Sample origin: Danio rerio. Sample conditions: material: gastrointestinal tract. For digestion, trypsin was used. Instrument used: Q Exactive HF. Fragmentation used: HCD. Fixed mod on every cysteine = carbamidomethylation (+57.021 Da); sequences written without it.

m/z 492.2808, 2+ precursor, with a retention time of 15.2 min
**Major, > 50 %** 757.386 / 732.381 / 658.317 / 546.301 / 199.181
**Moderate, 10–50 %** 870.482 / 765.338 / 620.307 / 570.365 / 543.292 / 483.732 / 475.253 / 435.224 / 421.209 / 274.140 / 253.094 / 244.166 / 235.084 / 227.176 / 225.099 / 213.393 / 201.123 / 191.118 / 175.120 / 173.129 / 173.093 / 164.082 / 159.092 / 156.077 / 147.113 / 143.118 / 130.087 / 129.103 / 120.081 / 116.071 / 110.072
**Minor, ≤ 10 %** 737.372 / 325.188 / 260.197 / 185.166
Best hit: LLVDANNPK [0.99]
Calculated monoisotopic mass: 982.5447 Da
Cleavages seen: 5 of 8
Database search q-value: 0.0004
From protein: DNA-directed RNA polymerase subunit (polr2a, A0A0R4IMS9)
Position in protein: 115-123
Precursor neutral mass: 982.547 Da
Assigned peaks: 129.103: y1-H2O, 130.087: y1-NH3, 147.113: y1, 199.181: a2, 227.176: b2, 244.166: y2, 543.292: y5, 658.317: y6, 757.386: y7